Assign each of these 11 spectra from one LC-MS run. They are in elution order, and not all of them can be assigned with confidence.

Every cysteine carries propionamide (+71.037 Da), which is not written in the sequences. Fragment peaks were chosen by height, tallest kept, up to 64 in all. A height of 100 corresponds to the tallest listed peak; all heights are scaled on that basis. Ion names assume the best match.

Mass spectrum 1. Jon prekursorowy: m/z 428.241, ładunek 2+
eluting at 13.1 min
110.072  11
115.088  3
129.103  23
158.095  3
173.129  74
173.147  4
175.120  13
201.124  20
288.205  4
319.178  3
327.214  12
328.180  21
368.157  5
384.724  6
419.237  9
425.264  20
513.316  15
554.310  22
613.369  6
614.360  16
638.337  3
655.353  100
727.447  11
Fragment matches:
175.120	y1
288.205	y2
425.264	y3
554.310	y4
655.353	y5
328.180	y5^2
384.724	y6^2
201.124	b2
158.095	y1-NH3
319.178	y5-H2O^2
173.129	a2
419.237	precursor-H2O^2
368.157	TEH internal
110.072	immonium H
Top candidate: SLTEHLR (prob. 99%)
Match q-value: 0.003 | Precursor neutral mass: 854.467 Da

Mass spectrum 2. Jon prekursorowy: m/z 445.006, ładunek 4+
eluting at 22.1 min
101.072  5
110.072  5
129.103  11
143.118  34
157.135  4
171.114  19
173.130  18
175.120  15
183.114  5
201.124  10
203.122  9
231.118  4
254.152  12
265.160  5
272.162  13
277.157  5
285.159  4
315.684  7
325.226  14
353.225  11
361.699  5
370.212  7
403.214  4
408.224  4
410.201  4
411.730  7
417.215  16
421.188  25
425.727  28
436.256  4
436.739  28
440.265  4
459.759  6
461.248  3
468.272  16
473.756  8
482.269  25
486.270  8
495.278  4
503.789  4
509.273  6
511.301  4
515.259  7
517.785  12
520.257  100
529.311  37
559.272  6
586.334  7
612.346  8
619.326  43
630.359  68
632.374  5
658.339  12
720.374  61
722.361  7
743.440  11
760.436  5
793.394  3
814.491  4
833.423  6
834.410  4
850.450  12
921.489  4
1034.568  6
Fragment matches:
175.120	y1
529.311	y5
265.160	y5^2
630.359	y6
315.684	y6^2
743.440	y7
814.491	y8
203.122	b5^3
361.699	b6^2
850.450	b7
425.727	b7^2
482.269	b8^2
1034.568	b9
517.785	b9^2
468.272	b13^3
440.265	y4-H2O
511.301	y5-H2O
612.346	y6-H2O
833.423	b7-NH3
417.215	b7-NH3^2
473.756	b8-NH3^2
509.273	b9-NH3^2
101.072	immonium Q
110.072	immonium H
Top candidate: KILHDDQLAITAT(-18.01)TVR (prob. 45%); alternatively KILHDDQLAITATT(-18.01)VR (prob. 45%)
The peaks do not settle the modification site.
Precursor neutral mass: 1775.995 Da

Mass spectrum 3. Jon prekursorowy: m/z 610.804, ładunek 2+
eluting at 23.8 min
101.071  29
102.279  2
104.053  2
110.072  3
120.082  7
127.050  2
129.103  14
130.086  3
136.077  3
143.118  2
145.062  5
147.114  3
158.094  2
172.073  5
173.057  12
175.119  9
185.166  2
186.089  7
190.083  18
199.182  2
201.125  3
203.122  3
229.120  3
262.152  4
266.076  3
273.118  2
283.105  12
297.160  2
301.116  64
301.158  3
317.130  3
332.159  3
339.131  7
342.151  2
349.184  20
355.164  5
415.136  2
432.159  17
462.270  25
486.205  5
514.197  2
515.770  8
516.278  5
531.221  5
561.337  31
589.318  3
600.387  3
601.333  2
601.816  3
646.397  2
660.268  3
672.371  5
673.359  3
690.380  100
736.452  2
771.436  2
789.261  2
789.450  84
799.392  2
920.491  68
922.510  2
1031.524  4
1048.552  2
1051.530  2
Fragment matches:
175.119	y1
262.152	y2
349.184	y3
462.270	y4
561.337	y5
690.380	y6
789.450	y7
920.491	y8
1048.552	y9
173.057	b2
301.116	b3
432.159	b4
531.221	b5
660.268	b6
158.094	y1-NH3
332.159	y3-NH3
672.371	y6-H2O
673.359	y6-NH3
771.436	y7-H2O
1031.524	y9-NH3
515.770	y9-H2O^2
283.105	b3-H2O
514.197	b5-NH3
145.062	a2
273.118	a3
186.089	GQ internal
201.125	IS internal
229.120	VE internal
317.130	GQM internal
101.071	immonium Q
104.053	immonium M
Top candidate: N(+0.98)GQMVEVISSR (prob. 98%)
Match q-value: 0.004 | Precursor neutral mass: 1219.593 Da

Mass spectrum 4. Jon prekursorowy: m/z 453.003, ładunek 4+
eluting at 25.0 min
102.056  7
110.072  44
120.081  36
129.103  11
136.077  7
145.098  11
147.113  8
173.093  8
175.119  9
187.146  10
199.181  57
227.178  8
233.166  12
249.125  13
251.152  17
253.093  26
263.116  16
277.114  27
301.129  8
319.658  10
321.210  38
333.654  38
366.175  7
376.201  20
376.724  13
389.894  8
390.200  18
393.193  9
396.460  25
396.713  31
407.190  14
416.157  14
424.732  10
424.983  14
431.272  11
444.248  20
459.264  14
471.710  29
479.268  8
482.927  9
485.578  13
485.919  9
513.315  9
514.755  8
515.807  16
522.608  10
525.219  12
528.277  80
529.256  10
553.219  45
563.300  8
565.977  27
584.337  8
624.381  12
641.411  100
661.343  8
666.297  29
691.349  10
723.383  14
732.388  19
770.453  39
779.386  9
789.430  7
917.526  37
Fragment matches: -
Top candidate: no peptide assigned
Precursor neutral mass: 1807.983 Da

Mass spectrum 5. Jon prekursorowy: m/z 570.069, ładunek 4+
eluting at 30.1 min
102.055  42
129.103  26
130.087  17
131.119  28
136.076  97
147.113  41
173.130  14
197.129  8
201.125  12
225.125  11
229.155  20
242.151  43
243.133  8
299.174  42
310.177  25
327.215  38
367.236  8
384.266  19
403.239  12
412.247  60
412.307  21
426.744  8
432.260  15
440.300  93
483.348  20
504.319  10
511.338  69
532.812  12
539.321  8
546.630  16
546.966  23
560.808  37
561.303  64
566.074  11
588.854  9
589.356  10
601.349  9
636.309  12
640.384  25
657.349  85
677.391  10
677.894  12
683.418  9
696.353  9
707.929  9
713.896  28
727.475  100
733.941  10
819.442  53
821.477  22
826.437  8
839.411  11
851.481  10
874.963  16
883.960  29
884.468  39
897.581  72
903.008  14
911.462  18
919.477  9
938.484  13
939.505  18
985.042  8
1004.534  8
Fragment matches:
147.113	y1
310.177	y2
636.309	y4
657.349	y10^2
713.896	y11^2
819.442	y14^2
546.630	y14^3
883.960	y15^2
919.477	y16^2
1004.534	y18^2
327.215	b3
440.300	b4
511.338	b5
640.384	b6
851.481	b9
821.477	b16^2
903.008	b17^2
129.103	y1-H2O
130.087	y1-NH3
874.963	y15-H2O^2
412.307	a4
197.129	PV internal
242.151	GLA internal
102.055	immonium E
136.076	immonium Y
546.966	y14^3+i
884.468	y15^2+i
Top candidate: RLGLAEGT(-18.01)ALPRPVVEYYYK (prob. 85%)
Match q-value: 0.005 | Precursor neutral mass: 2276.247 Da

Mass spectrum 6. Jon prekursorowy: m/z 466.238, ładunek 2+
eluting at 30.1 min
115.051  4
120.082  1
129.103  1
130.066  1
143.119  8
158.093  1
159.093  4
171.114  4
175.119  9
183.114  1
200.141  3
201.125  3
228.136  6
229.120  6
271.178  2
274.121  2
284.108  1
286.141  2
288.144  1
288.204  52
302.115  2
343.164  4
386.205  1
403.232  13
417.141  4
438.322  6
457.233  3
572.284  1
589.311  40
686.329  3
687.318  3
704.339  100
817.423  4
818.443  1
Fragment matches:
175.119	y1
288.204	y2
403.232	y3
589.311	y4
704.339	y5
817.423	y6
115.051	b2
228.136	b3
343.164	b4
158.093	y1-NH3
271.178	y2-NH3
386.205	y3-NH3
572.284	y4-NH3
686.329	y5-H2O
687.318	y5-NH3
200.141	a3
457.233	precursor-H2O^2
143.119	GI-CO internal
171.114	GI internal
201.125	ID-CO internal
229.120	ID internal
274.121	DW-CO internal
286.141	GID internal
302.115	DW internal
417.141	DWD internal
159.093	immonium W
Top candidate: GGIDWDLR (prob. 99%)
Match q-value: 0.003 | Precursor neutral mass: 930.461 Da

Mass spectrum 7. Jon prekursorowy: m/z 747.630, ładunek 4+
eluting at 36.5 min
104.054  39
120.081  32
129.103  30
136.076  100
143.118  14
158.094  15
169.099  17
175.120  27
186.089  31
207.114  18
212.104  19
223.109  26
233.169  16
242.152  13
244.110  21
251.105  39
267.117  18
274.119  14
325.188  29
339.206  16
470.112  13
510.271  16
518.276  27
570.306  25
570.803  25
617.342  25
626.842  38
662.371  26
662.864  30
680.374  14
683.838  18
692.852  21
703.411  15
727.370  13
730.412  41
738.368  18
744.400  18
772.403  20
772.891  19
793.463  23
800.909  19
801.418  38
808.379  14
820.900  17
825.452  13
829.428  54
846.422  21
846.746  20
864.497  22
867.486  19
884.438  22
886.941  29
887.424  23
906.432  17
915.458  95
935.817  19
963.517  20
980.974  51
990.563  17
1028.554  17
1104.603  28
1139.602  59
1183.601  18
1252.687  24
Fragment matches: -
Top candidate: no reliable match
Precursor neutral mass: 2986.491 Da

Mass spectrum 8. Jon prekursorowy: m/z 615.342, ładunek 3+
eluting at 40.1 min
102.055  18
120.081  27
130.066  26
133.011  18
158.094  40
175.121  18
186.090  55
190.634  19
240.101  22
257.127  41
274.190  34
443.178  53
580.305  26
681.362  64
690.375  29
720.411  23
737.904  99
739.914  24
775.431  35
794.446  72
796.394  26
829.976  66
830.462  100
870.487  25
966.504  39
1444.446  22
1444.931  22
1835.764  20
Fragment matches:
175.121	y1
274.190	y2
681.362	y13^2
737.904	y14^2
794.446	y15^2
829.976	y16^2
186.090	b2
257.127	b3
240.101	b3-NH3
158.094	a2
Top candidate: NAAILAAQIIGATNPEVR, carrying a sodium ion in place of a proton (+21.982 Da) at an undetermined site (prob. 40%)
Precursor neutral mass: 1843.004 Da

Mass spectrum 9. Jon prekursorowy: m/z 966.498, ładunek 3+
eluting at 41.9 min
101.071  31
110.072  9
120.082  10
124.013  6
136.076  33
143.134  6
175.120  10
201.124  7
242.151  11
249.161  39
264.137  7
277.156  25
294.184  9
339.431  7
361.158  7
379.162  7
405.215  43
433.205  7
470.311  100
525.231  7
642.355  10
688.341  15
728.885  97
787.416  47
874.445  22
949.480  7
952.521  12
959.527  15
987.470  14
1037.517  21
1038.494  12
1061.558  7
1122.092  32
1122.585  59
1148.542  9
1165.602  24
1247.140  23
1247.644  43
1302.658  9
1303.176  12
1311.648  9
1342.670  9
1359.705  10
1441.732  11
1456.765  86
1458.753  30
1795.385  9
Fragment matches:
175.120	y1
470.311	y4
642.355	y6
959.527	y9
1359.705	y12
1456.765	y13
728.885	y13^2
1122.092	y20^2
1165.602	y21^2
1247.140	y22^2
874.445	y23^3
277.156	b2
405.215	b3
1441.732	b12
1342.670	y12-NH3
1302.658	y23-NH3^2
249.161	a2
242.151	LQ internal
294.184	VPP internal
379.162	QYS internal
688.341	PENPLH internal
101.071	immonium Q
110.072	immonium H
120.082	immonium F
136.076	immonium Y
1122.585	y20^2+i
1247.644	y22^2+i
Top candidate: YLQYSPENPLHVPPW(+15.99)TGFIGDPVVR (prob. 25%); alternatively YLQYSPENPLHVPP(+15.99)WTGFIGDPVVR (prob. 10%)
The peaks do not settle the modification site.
Precursor neutral mass: 2896.472 Da

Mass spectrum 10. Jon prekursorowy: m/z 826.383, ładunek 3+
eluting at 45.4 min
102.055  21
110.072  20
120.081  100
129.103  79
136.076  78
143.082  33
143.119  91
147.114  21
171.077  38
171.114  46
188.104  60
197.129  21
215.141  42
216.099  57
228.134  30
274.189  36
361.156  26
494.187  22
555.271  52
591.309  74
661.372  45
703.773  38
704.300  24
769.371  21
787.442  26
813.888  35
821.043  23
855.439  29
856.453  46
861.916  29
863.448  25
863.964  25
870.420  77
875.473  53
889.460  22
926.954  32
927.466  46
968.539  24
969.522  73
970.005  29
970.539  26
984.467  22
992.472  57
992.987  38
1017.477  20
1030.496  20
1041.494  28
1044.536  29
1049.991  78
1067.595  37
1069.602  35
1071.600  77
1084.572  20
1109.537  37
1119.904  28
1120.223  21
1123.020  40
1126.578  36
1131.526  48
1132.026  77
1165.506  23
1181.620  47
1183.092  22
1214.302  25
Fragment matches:
147.114	y1
875.473	y9
1071.600	y11
813.888	y16^2
870.420	y17^2
926.954	y18^2
992.472	y19^2
1049.991	y20^2
1131.526	y21^2
216.099	b2
494.187	b4
129.103	y1-H2O
861.916	y17-NH3^2
1041.494	y20-NH3^2
1123.020	y21-NH3^2
361.156	b3-H2O
188.104	a2
102.055	immonium E
120.081	immonium F
136.076	immonium Y
1132.026	y21^2+i
Top candidate: NTYDMIIVDSTDPVGPAEGLFGK with a calcium ion in place of two protons (+37.947 Da) (unlocalised) (prob. 40%)
Precursor neutral mass: 2476.127 Da

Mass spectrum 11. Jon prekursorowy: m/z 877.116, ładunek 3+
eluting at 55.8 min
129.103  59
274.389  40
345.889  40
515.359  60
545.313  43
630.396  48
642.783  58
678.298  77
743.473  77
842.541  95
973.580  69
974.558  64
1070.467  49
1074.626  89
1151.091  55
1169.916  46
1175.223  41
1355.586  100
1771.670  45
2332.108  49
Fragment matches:
515.359	y5
630.396	y6
743.473	y7
842.541	y8
973.580	y9
1074.626	y10
1070.467	b10
642.783	b12^2
1355.586	b13
678.298	b13^2
129.103	y1-H2O
Top candidate: DFN(+0.98)GNPHSSIVDALSTMVIDGVLVK (prob. 65%); alternatively DFNGN(+0.98)PHSSIVDALSTMVIDGVLVK (prob. 15%)
The peaks do not settle the modification site.
Precursor neutral mass: 2628.326 Da

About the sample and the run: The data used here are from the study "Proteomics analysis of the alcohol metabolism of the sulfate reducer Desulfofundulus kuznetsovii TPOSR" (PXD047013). Sample species: Desulfofundulus sp. TPOSR. The sample: strain: TPOSR (DSM 110707); genome: GCF_011393055.1; material: cells; treatment: lactate (20 mM) as electron donor; time: mid-exponential phase. Digested with trypsin. Which instrument and fragmentation? Orbitrap Exploris 480 and HCD.